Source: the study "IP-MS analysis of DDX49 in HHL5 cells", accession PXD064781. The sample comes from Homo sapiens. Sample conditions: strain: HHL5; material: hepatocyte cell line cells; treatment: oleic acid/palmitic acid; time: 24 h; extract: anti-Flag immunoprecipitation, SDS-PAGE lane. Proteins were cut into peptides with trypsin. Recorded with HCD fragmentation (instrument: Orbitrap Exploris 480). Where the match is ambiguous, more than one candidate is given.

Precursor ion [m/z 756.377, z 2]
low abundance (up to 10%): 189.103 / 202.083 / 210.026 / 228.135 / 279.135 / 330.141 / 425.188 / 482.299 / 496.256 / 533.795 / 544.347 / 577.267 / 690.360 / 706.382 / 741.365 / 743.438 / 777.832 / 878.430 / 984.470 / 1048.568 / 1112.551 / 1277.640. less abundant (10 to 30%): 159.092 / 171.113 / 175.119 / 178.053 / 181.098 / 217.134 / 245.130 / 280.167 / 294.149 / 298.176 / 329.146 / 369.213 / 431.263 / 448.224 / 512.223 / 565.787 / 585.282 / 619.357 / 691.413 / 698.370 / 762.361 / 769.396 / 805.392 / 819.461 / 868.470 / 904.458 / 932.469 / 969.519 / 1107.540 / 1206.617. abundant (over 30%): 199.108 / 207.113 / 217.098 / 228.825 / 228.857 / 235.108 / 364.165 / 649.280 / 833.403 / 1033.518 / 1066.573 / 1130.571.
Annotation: 294.149 = y2+ +M[+15.9949]K, 425.188 = y3+ +M, 512.223 = y4+ +S, 649.280 = y5+ +H, 762.361 = y6+ +L, 833.403 = y7+ +A, 932.469 = y8+ +V, 1033.518 = y9+ +T, 1130.571 = y10+ +P, 565.787 = y10++, 1277.640 = y11+ +F, 235.108 = b2+ +FS, 448.224 = y4-CH4SO+, 585.282 = y5-CH4SO+, 698.370 = y6-CH4SO+, 868.470 = y8-CH4SO+, 969.519 = y9-CH4SO+, 1066.573 = y10-CH4SO+, 1112.551 = y10-H2O+, 217.098 = b2-H2O+, 364.165 = b3-H2O+, 207.113 = a2+, 171.113 = int VA, 181.098 = int PT-H2O, 199.108 = int PT, 217.134 = int FP-CO, 245.130 = int FP, 280.167 = int PTV-H2O, 298.176 = int PTV, 369.213 = int PTVA, 482.299 = int PTVAL, 619.357 = int PTVALH
First choice: FSFPTVALHSMM[+15.9949]K [0.95]
Modified residues: oxidation on M12 | Molecular formula: C69H106N16O18S2 | Theoretical neutral mass: 1510.7312 Da | Intensity explained: 65% | Cleavages seen: 10 of 12 | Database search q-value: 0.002 | Source protein: Probable ATP-dependent RNA helicase DDX49 (DDX49, Q9Y6V7) | Position in protein: 271-283